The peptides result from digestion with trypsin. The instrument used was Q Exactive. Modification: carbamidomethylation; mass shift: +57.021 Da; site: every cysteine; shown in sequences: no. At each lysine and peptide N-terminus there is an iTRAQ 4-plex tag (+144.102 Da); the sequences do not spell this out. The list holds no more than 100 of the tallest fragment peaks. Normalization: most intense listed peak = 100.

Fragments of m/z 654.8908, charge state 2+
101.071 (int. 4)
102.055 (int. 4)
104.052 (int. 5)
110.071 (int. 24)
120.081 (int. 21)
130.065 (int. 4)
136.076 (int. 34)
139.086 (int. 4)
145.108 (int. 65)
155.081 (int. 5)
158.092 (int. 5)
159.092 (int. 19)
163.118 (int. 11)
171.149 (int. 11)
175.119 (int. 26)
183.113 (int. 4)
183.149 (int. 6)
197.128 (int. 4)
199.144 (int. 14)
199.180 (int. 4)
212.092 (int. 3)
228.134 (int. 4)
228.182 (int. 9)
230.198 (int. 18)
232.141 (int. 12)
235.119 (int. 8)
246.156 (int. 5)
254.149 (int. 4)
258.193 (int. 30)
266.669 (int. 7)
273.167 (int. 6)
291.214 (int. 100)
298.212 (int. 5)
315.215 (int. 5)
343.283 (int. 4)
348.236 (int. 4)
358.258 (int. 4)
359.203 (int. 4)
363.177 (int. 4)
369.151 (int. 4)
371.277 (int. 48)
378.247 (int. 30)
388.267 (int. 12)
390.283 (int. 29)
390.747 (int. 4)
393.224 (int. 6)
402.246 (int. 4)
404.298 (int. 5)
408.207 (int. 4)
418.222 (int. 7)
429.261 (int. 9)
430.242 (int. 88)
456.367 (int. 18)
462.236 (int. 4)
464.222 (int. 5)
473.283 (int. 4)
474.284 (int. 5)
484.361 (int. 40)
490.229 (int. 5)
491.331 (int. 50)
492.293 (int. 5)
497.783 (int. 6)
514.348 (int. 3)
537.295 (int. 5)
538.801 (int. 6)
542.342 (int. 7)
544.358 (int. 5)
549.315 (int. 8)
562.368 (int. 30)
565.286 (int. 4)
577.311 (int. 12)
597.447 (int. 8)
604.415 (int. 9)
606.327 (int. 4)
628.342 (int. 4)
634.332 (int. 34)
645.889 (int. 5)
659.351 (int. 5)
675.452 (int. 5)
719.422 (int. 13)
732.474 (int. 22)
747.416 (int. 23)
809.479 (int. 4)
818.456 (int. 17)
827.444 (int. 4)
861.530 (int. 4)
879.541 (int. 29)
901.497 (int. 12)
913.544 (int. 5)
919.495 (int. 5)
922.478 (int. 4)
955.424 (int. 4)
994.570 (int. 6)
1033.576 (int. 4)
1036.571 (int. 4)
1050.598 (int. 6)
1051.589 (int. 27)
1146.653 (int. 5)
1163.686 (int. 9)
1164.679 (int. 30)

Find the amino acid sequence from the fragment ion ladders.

For precursor m/z 654.8908 and charge 2+: neutral mass 1307.767 Da.

Reading from the C-terminal end, the y series starts at water plus a proton (19.018):
y1 291.214: +272.196 = K(+144.10)
y2 390.283: +99.069 = V
y3 491.331: +101.048 = T
y4 562.368: +71.037 = A
y5 675.452: +113.084 = L/I
y6 732.474: +57.022 = G
y7 879.541: +147.067 = F
y8 994.570: +115.029 = D
y9 1051.589: +57.019 = G
From: last y ion; to: whole peptide (MH+); difference: 257.19 = L/I with the terminal +144.10

b series, N-terminal residue first, counted from a proton (1.007):
b1 258.193: +257.186 = L/I with the terminal +144.10
b2 315.215: +57.022 = G
b3 430.242: +115.027 = D
b4 577.311: +147.069 = F
b5 634.332: +57.021 = G
b6 747.416: +113.084 = L/I
b7 818.456: +71.040 = A
b8 919.495: +101.039 = T
How far from the last b ion to MH+ minus water? 371.27 = a gap that could be K(+144.10) + V

For the matched peptide, IGDFGLATVK, the calculated mass is 1307.769 Da. Telling L from I takes more than these masses.

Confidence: near certain, 99%
Fragment ions: {"imm F": 120.081, "tag ion": 145.108, "a1": 230.198, "b1": 258.193, "y1": 291.214, "b2": 315.215, "y2": 390.283, "a3": 402.246, "b3": 430.242, "y3": 491.331, "y8^2": 497.783, "y4-18": 544.358, "a4": 549.315, "y4": 562.368, "b4": 577.311, "b5": 634.332, "precursor-18^2": 645.889, "y5": 675.452, "a6": 719.422, "y6": 732.474, "b6": 747.416, "b7": 818.456, "y7-18": 861.530, "y7": 879.541, "b8-18": 901.497, "b8": 919.495, "y8": 994.570, "y9-18": 1033.576, "y9": 1051.589}